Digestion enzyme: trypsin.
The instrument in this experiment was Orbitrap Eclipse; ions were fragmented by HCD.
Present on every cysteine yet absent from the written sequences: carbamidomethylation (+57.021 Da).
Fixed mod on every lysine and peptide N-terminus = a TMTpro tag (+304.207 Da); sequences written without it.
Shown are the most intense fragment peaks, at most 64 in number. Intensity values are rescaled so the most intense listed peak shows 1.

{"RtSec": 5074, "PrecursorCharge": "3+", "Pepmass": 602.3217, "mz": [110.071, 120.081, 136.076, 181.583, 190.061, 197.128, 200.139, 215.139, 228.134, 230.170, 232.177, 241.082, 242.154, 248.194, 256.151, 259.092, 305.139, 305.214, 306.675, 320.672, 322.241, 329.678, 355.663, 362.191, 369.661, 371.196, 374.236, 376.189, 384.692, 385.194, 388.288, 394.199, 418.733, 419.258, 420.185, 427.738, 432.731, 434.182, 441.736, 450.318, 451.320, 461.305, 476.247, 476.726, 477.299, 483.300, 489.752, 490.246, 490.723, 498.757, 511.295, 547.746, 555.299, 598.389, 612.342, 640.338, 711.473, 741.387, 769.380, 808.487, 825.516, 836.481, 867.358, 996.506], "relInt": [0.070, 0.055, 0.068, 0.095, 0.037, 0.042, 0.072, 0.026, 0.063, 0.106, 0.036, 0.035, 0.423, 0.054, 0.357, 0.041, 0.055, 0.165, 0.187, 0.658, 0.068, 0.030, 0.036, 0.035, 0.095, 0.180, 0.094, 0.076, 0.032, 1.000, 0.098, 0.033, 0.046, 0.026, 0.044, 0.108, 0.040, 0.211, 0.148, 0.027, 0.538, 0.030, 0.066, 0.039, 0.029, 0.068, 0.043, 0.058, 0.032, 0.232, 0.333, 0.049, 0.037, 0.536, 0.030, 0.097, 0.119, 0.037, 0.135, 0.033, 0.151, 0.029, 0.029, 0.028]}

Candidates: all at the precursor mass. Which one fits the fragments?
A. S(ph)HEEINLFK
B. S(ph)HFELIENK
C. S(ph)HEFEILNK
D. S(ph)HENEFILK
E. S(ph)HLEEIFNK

A: S(ph)HEEINLFK.

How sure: almost certain, 99%
Fragment matches:
385.19 → b4-H3PO4^2+
320.67 → b3-H3PO4^2+
451.32 → y1
598.39 → y2
256.15 → b2-H3PO4^2+
511.30 → b2-H3PO4
498.76 → b6-H3PO4^2+
434.18 → b4^2+
305.21 → whole tag
825.52 → y4
441.74 → b5-H3PO4^2+
769.38 → b4-H3PO4
711.47 → y3
640.34 → b3-H3PO4
369.66 → b3^2+
200.14 → int IN-CO
110.07 → imm H
228.13 → int IN
305.14 → b2^2+
120.08 → imm F
547.75 → b6^2+
259.09 → int EE
555.30 → b7-H3PO4^2+
241.08 → int EE-H2O
808.49 → y4-NH3
490.72 → b5^2+
867.36 → b4
996.51 → b6-H3PO4